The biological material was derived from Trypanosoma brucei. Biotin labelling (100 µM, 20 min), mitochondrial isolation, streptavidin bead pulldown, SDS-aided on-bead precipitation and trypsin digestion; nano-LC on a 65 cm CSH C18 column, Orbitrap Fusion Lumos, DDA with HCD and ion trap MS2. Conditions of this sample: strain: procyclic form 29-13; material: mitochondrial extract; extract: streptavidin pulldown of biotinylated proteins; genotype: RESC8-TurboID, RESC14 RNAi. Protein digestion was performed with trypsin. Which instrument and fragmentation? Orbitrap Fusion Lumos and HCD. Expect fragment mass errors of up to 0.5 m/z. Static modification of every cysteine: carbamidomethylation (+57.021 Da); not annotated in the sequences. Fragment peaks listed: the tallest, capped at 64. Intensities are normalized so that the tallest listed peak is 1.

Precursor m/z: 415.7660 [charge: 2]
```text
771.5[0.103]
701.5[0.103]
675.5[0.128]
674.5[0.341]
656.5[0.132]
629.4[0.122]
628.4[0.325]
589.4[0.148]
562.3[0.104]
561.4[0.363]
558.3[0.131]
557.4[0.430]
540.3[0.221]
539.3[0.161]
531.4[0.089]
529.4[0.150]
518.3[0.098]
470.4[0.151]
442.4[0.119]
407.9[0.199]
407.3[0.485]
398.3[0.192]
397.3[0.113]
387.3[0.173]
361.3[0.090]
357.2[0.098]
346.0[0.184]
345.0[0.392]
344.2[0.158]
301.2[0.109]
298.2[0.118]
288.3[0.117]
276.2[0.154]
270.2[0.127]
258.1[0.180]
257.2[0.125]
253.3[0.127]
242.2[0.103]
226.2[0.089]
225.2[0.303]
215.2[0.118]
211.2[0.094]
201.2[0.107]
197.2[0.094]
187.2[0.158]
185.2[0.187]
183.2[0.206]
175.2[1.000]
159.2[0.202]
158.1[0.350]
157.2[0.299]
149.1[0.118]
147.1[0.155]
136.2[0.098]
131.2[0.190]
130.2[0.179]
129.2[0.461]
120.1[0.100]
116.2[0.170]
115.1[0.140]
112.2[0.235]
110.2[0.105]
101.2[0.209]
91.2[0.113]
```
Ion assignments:
175.2  y(1)
361.3  y(3)
561.4  y(5)
674.5  y(6)
270.2  b(2)
357.2  b(3)
470.4  b(4)
557.4  b(5)
656.5  b(6)
157.2  y(1)-H2O
344.2  y(3)-NH3
253.3  b(2)-NH3
539.3  b(5)-H2O
540.3  b(5)-NH3
129.2  a(1)
242.2  a(2)
558.3  b(5) M+1
562.3  y(5) M+1
675.5  y(6) M+1
Interpretation: RLSLSVR (99%)
Precursor error: +4.9 ppm | Matched intensity: 38% | Backbone bonds with an ion: 6 of 6 | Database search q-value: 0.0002 | Neutral mass: 829.517 Da